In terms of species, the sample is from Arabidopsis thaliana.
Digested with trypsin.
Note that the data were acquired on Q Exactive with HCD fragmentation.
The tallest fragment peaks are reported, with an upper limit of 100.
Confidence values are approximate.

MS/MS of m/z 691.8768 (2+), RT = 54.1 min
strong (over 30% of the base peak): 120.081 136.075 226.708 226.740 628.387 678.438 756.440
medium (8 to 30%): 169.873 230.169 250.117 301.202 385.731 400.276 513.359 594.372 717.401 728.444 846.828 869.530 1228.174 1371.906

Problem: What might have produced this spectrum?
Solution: [TMT6plex]-AVLDQLANYF
Confidence in the match: 99%

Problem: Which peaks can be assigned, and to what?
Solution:
immonium F: 120.081
immonium Y: 136.075
tag ion: 230.169
b2: 400.276
b3: 513.359
b4: 628.387
a5: 728.444
b5: 756.440
b6: 869.530

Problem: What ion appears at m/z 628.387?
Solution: The identity of the m/z 628.387 peak is b4: the first 4 residues (AVLD), charge 1+.

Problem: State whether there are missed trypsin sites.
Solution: None were missed.

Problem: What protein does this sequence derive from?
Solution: COP9 signalosome complex subunit 3 (AT9943_LOCUS19111, A0A7G2FEI6), residues 840 to 849; number of other genes with the same peptide: 5.

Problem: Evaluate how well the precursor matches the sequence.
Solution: Referenced to the computed m/z of 691.8795, the error is -3.9 ppm.